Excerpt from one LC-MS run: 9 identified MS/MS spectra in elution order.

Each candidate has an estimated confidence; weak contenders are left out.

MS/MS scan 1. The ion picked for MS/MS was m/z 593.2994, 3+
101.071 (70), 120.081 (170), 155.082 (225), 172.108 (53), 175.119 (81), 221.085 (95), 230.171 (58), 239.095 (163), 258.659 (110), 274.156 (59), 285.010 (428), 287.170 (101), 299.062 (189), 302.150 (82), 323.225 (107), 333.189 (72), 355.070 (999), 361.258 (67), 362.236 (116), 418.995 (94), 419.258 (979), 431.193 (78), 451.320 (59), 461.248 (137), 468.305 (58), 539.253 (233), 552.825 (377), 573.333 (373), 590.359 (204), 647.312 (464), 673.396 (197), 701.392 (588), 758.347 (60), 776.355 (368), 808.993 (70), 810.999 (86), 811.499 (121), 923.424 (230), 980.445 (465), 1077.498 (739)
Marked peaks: 175.119 is y1; 333.189 is y3; 461.248 is y4; 647.312 is y6; 776.355 is y7; 923.424 is y8; 980.445 is y9; 1077.498 is y10; 539.253 is y10^2; 362.236 is b1; 419.258 is b2; 573.333 is b4; 701.392 is b5; 758.347 is y7-H2O; 673.396 is a5; 155.082 is int. GP; 302.150 is int. PGF; 431.193 is int. PGFE; 101.071 is imm. Q; 120.081 is imm. F
Matches:
1. [+304.2071]-GGPGQPGFEGEQGTR: 0.99
From protein: Collagen alpha-3(VI) chain (Col6a3, E9PWQ3) | Position in protein: 2210-2224 | Measured neutral mass: 1776.876 Da | Residues whose order the peaks leave open: P3-G4, G10-E11, G13-T14

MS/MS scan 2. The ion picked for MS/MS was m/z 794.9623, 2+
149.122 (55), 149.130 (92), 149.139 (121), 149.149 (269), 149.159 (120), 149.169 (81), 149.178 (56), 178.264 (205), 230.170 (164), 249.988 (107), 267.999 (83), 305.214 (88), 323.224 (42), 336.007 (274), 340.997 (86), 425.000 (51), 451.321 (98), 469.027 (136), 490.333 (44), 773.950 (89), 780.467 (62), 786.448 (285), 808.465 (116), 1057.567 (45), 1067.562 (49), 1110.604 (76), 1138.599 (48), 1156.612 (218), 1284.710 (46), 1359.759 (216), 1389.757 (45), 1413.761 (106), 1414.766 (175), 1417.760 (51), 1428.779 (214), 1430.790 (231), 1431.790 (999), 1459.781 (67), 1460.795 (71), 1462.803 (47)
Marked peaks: 451.321 is y1; 1057.567 is y6; 808.465 is b4; 1067.562 is b6; 1138.599 is b7; 780.467 is a4; 1110.604 is a7; 786.448 is p-NH3^2; 305.214 is tag ion
Matches:
1. [+304.2071]-ARFEQMAK[+304.2071]: 0.90
From protein: Nexilin (Nexn, Q7TPW1) | Position in protein: 446-453 | Measured neutral mass: 1587.910 Da | Residues whose order the peaks leave open: A1-R2, F3-E4, Q5-M6

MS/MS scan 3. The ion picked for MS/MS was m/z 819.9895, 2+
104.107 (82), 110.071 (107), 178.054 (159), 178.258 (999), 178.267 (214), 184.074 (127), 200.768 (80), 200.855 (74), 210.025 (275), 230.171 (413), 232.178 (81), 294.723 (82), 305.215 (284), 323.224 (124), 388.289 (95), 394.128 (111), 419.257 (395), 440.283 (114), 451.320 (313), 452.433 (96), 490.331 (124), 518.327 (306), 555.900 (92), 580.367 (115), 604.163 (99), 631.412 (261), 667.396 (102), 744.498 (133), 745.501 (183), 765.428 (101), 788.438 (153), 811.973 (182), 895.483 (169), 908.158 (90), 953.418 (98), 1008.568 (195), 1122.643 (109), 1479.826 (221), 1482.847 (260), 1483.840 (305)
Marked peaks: 451.320 is y1; 580.367 is y2; 667.396 is y3; 895.483 is y5; 1008.568 is y6; 419.257 is b1; 518.327 is b2; 631.412 is b3; 744.498 is b4; 490.331 is a2; 305.215 is tag ion
Matches:
1. [+304.2071]-NVLLNNSEK[+304.2071]: 0.99
From protein: RNA cytosine C(5)-methyltransferase NSUN2 (Nsun2, Q1HFZ0) | Position in protein: 568-576 | Measured neutral mass: 1637.964 Da | Residues whose order the peaks leave open: none

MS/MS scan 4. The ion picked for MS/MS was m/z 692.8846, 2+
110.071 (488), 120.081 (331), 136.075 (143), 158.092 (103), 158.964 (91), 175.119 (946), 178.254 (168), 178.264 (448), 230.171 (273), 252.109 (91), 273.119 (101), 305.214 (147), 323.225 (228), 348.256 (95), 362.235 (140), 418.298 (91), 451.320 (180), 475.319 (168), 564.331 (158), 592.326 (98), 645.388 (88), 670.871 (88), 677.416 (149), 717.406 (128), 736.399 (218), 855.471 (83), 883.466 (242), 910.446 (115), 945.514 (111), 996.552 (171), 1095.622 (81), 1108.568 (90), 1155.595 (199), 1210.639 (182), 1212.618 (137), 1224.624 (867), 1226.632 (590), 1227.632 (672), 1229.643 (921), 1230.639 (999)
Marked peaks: 175.119 is y1; 910.446 is y7; 362.235 is b1; 475.319 is b2; 736.399 is b4; 883.466 is b5; 996.552 is b6; 1095.622 is b7; 1210.639 is b8; 158.092 is y1-NH3; 273.119 is y2-NH3; 855.471 is a5; 120.081 is imm. F; 305.214 is tag ion
Matches:
1. [+304.2071]-GITC[+57.0215]FLVDR: 0.99
From protein: Short/branched chain specific acyl-CoA dehydrogenase, mitochondrial (Acadsb, Q9DBL1) | Position in protein: 231-239 | Measured neutral mass: 1383.755 Da | Residues whose order the peaks leave open: T3-C4

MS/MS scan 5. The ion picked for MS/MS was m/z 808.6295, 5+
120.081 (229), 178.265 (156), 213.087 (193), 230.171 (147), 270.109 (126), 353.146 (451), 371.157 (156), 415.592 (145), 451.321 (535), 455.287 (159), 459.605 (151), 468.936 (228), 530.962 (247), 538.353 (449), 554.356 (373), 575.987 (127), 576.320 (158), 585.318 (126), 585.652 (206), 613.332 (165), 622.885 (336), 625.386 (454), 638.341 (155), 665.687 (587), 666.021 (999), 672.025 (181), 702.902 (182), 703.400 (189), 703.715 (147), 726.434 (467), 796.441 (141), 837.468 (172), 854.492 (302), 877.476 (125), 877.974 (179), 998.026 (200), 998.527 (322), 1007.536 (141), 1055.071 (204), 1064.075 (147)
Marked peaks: 451.321 is y1; 538.353 is y2; 625.386 is y3; 726.434 is y4; 854.492 is y5; 455.287 is b3^2; 554.356 is b5^2; 622.885 is b6^2; 415.592 is b6^3; 702.902 is b7^2; 468.936 is b7^3; 530.962 is b8^3; 877.476 is b9^2; 585.318 is b9^3; 837.468 is y5-NH3; 998.026 is b12-H2O^2; 998.527 is b12-NH3^2; 213.087 is int. PD; 270.109 is int. PDG; 371.157 is int. PDGT; 120.081 is imm. F; 585.652 is b9^3 iso1; 703.400 is b7^2 iso1; 877.974 is b9^2 iso1
Matches:
1. [+304.2071]-K[+304.2071]GDVVHC[+57.0215]WYTGTLPDGTVFDTNIQTSSK[+304.2071]: 0.90
From protein: Peptidyl-prolyl cis-trans isomerase FKBP3 (Fkbp3, Q62446) | Position in protein: 127-154 | Measured neutral mass: 4038.111 Da | Residues whose order the peaks leave open: K1-D3, T10-I23

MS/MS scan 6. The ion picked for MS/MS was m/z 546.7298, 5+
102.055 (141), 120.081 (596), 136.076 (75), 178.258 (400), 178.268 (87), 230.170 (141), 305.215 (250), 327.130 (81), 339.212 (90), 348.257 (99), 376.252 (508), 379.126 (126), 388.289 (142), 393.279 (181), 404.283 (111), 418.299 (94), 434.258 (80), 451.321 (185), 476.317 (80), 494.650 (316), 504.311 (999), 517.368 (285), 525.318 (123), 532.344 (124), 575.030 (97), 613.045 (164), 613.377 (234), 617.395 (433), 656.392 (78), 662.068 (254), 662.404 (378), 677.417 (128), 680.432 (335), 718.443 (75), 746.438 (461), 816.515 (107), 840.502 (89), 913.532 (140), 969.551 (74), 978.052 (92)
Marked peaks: 451.321 is y1; 525.318 is y6^2; 494.650 is y7^3; 532.344 is y8^3; 575.030 is y9^3; 613.045 is y10^3; 662.068 is y11^3; 376.252 is b1; 504.311 is b2; 617.395 is b3; 746.438 is b4; 348.257 is a1; 476.317 is a2; 718.443 is a4; 102.055 is imm. E; 120.081 is imm. F; 305.215 is tag ion; 613.377 is y10^3 iso1; 662.404 is y11^3 iso1
Matches:
1. [+304.2071]-AQLEFNQIK[+304.2071]AEIERK[+304.2071]: 0.99
Measured neutral mass: 2728.613 Da | Residues whose order the peaks leave open: A10-R14

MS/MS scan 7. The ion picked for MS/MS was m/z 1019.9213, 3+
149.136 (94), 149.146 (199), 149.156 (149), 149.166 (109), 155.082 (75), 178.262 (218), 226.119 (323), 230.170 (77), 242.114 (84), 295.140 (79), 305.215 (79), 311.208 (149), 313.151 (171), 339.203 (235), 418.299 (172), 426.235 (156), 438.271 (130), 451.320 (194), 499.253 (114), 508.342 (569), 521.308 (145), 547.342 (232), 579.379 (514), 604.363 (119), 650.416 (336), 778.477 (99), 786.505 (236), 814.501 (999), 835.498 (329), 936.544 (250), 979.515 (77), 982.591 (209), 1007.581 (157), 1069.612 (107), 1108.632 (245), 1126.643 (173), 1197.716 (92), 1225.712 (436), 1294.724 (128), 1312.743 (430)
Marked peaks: 451.320 is y1; 508.342 is y2; 579.379 is y3; 650.416 is y4; 778.477 is y5; 835.498 is y6; 936.544 is y7; 1007.581 is y8; 1108.632 is y9; 418.299 is b1; 547.342 is b2; 604.363 is b3; 814.501 is b5; 982.591 is b7; 1069.612 is b8; 1126.643 is b9; 1225.712 is b10; 1312.743 is b11; 1294.724 is b11-H2O; 786.505 is a5; 1197.716 is a10; 155.082 is int. GP; 226.119 is int. PGA; 242.114 is int. SPG; 313.151 is int. PASG; 339.203 is int. PGAI; 438.271 is int. PGAIV; 499.253 is int. PASGVS; 305.215 is tag ion
Matches:
1. [+304.2071]-LEGPLPASGVSPGAIVTVTATGQAAGK[+304.2071]: 0.99
From protein: Iron-sulfur cluster assembly factor IBA57, mitochondrial (Iba57, Q8CAK1) | Position in protein: 285-311 | Measured neutral mass: 3056.742 Da | Residues whose order the peaks leave open: P4-L5, P6-A7, P12-V18

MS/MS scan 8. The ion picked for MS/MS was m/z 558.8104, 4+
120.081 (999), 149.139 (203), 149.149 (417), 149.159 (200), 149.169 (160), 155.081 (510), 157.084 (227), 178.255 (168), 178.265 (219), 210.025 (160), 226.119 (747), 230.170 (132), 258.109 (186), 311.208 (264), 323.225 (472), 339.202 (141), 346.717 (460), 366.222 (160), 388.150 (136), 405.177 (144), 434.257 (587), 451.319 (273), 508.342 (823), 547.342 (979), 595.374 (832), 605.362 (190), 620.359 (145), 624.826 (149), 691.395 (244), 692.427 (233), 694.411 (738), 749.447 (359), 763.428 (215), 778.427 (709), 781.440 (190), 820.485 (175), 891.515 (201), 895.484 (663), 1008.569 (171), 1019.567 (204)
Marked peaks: 451.319 is y1; 508.342 is y2; 595.374 is y3; 692.427 is y4; 346.717 is y4^2; 749.447 is y5; 820.485 is y6; 434.257 is b1; 547.342 is b2; 694.411 is b3; 781.440 is b4; 895.484 is b5; 1008.569 is b6; 366.222 is y5-H2O^2; 763.428 is b4-H2O; 155.081 is int. GP; 226.119 is int. AGP; 258.109 is int. QE; 405.177 is int. QEF; 120.081 is imm. F
Matches:
1. [+304.2071]-ELFSNLQEFAGPSGK[+304.2071]: 0.99
Measured neutral mass: 2231.212 Da | Residues whose order the peaks leave open: Q7-F9

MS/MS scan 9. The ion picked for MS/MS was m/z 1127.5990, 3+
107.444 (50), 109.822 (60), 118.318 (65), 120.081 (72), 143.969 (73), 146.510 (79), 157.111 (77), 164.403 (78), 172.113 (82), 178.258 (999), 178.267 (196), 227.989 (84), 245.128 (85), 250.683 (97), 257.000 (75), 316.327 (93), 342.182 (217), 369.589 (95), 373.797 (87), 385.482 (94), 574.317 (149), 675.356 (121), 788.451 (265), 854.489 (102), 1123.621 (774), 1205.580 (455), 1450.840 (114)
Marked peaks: 854.489 is y7; 1123.621 is y10; 1450.840 is y13; 574.317 is b3; 675.356 is b4; 788.451 is b5; 1205.580 is b8; 245.128 is int. PF; 342.182 is int. PPF; 120.081 is imm. F
Matches:
1. [+304.2071]-GPDTIC[+57.0215]QEPPFPTWTLLPTAHSQTLLR: 0.90
From protein: Adhesion G protein-coupled receptor E5 (Adgre5, Q9Z0M6) | Position in protein: 255-281 | Measured neutral mass: 3379.775 Da | Residues whose order the peaks leave open: G1-D3, C6-E8, P9-W14, T15-L17, P18-A20, H21-R27

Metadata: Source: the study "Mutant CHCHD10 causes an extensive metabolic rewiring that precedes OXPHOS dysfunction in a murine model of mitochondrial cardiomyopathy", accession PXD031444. Organism of origin: Mus musculus. The sample was digested using trypsin. Acquired on Orbitrap Fusion Lumos with HCD.